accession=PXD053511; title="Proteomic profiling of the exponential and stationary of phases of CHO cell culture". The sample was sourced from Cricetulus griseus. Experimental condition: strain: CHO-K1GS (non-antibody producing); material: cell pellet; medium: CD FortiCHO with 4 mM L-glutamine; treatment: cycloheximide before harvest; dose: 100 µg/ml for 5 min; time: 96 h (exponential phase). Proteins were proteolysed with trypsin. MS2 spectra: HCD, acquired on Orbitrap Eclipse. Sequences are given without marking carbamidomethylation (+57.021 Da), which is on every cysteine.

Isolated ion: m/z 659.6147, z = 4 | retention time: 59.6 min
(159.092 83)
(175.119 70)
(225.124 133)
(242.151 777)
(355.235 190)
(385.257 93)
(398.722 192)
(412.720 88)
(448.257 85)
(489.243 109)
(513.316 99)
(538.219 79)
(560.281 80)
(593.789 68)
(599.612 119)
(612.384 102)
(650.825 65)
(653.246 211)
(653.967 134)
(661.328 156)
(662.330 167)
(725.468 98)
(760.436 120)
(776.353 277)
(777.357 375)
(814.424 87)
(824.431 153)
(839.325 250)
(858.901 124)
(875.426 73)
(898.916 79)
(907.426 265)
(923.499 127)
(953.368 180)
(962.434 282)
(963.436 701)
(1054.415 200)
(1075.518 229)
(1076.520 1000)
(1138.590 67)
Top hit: LSYAEVCQKPPKEPSPVLVQPLR, 0.90
Molecular formula: C119H195N31O34S | Calculated mass: 2634.4203 Da | Mass error: +3.5 ppm | Source protein: La-related protein 4 isoform X2 (Larp4, A0A9J7JC52) | Residues: 615-637 | Residues the ladder does not order: L1-V17, P21-L22
Fragment annotation: 175.119 = y1+; 385.257 = y3+; 513.316 = y4+; 612.384 = y5+; 725.468 = y6+
Looks chimeric with: LQIWDTAGQER [z=2] - 242.151 = b2+; 355.235 = b3+; 489.243 = y4+; 560.281 = y5+; 661.328 = y6+; 776.353 = y7+; 962.434 = y8+; 1075.518 = y9+